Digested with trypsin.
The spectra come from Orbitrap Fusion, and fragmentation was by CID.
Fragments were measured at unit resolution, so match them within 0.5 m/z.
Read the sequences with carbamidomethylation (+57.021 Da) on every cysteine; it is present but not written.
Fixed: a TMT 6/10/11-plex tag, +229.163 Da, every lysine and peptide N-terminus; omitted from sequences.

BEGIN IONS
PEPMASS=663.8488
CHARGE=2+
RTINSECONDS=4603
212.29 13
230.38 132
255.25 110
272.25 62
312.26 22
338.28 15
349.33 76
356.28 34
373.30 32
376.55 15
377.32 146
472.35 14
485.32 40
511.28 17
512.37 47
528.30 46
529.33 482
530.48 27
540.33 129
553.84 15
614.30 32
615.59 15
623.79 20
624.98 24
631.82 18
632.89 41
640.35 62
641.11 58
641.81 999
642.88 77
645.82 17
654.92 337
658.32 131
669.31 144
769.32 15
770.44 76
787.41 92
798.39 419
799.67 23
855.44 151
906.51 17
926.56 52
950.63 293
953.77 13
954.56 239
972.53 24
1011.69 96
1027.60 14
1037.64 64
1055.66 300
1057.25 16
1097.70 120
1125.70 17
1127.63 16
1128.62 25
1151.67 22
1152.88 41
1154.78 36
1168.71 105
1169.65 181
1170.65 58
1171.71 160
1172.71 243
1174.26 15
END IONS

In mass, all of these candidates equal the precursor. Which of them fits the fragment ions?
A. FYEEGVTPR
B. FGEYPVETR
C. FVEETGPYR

A, namely FYEEGVTPR.

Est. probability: 99%
Peak annotations: {"529.33": "y5", "798.39": "b4", "654.92": "prec-18^2", "1055.66": "b7", "950.63": "y8", "954.56": "b6", "855.44": "b5", "377.32": "b1", "669.31": "b3", "658.32": "y6", "540.33": "b2", "255.25": "y2-17", "787.41": "y7", "349.33": "a1", "1037.64": "b7-18", "640.35": "y6-18", "272.25": "y2", "926.56": "a6", "356.28": "y3-17", "373.30": "y3", "530.48": "y5 isotope"}